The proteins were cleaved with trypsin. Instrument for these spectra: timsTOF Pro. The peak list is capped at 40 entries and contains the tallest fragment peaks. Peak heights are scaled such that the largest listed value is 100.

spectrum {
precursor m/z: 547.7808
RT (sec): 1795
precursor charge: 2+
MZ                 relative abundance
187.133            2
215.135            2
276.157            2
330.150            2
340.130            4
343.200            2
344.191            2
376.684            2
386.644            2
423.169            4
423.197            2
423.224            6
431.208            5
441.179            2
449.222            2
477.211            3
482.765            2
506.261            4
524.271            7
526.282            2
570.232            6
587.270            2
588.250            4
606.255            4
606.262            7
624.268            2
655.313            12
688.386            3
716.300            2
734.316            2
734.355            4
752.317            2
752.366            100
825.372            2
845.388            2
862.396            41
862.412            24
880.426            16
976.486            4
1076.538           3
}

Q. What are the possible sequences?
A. TLQPMTFEK (0.99)

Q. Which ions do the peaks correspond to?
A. y2 276.157; y3 423.224; y4 524.271; y5 655.313; y6 752.366; y6++ 376.684; y7 880.426; b3 343.200; y4-H2O 506.261; y6-H2O 734.355; y7-H2O 862.412; y8-NH3 976.486; internal-PMT 330.150; internal-PMTFE 606.262

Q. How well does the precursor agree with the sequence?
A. The mass error is -0.7 ppm, as the calculated m/z is 547.7812.

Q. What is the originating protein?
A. Glycerol-3-phosphate dehydrogenase [NAD(P)+] (gpsA, A0A0H3C4E8), residues 2 to 10.

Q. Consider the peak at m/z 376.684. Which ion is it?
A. The peak at m/z 376.684 comes from y6++, that is, the last 6 residues (PMTFEK), charge 2+.

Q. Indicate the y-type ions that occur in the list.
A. y2, y3, y4, y5, y6 and y7.